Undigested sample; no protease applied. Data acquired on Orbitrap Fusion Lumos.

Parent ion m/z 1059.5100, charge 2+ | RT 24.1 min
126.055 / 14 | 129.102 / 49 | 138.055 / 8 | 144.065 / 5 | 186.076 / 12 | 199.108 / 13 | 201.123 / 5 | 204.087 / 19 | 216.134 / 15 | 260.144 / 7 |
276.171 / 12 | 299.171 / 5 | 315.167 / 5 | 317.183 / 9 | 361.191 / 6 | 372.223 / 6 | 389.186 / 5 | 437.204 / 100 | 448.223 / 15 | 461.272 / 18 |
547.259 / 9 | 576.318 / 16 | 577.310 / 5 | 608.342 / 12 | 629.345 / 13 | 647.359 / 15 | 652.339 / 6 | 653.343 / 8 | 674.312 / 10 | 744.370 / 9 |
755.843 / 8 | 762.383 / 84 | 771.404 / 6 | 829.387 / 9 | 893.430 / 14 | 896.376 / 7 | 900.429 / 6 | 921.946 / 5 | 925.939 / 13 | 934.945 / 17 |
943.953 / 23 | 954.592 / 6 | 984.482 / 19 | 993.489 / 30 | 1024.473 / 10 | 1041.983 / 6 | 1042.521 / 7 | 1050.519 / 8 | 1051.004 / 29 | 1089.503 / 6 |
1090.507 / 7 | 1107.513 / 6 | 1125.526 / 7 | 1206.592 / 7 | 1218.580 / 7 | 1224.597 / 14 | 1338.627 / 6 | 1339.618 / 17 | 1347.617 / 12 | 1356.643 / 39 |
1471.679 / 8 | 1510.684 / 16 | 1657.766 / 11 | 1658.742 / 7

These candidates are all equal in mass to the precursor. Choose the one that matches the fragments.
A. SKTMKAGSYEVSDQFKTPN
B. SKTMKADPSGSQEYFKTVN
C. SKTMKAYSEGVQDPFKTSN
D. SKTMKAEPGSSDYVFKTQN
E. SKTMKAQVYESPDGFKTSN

Choose B, SKTMKADPSGSQEYFKTVN. For the b and y ions, the match counts are 7 for A, 21 for B, 7 for C, 7 for D and 7 for E.

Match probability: 99%
Explained peaks: 199.108 (b2-NH3); 201.123 (internal TV); 216.134 (b2); 260.144 (internal MK); 276.171 (internal FK); 299.171 (b3-H2O); 315.167 (y3-H2O); 317.183 (b3); 361.191 (internal KTM); 448.223 (b4); 461.272 (y4); 576.318 (b5); 608.342 (y5); 629.345 (b6-H2O); 647.359 (b6); 674.312 (b13++); 744.370 (b7-H2O); 755.843 (b14++); 762.383 (b7); 771.404 (y6); 829.387 (b15++); 893.430 (b16++); 934.945 (b17-H2O++); 943.953 (b17++); 984.482 (b18-H2O++); 993.489 (b18++); 1050.519 (p-H2O++); 1051.004 (p-NH3++); 1218.580 (b12); 1338.627 (y12-H2O); 1339.618 (y12-NH3); 1347.617 (b13); 1356.643 (y12); 1471.679 (y13); 1510.684 (b14); 1657.766 (b15)